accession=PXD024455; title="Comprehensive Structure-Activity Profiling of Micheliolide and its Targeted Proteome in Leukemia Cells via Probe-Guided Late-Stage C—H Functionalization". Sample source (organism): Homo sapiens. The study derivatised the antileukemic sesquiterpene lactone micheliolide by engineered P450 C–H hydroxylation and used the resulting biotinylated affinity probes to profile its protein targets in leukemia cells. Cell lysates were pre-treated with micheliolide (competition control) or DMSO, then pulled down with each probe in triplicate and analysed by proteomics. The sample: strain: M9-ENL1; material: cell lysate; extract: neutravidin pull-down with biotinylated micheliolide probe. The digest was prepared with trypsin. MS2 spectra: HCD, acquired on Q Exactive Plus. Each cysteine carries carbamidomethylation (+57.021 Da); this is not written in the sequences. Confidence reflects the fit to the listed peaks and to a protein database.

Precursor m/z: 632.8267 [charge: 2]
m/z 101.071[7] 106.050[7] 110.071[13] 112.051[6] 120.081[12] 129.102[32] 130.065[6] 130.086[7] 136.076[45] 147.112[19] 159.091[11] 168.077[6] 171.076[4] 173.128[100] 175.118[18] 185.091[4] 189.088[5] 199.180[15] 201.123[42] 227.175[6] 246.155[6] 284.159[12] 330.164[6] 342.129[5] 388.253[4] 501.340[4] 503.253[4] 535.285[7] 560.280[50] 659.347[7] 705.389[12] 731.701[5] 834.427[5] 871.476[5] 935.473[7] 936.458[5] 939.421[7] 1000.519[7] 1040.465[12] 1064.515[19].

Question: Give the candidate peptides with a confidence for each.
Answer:
- TVETEAVQM[Oxidation]LK 99%

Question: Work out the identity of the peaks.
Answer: y1 at 147.112; y4 at 535.285; y6 at 705.389; y7 at 834.427; y8 at 935.473; y9 at 1064.515; b2 at 201.123; b3 at 330.164; y1-H2O at 129.102; y1-NH3 at 130.086; y8-CH4SO at 871.476; y9-CH4SO at 1000.519; a2 at 173.128; imm(Q) at 101.071

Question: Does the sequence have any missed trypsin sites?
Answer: It has none.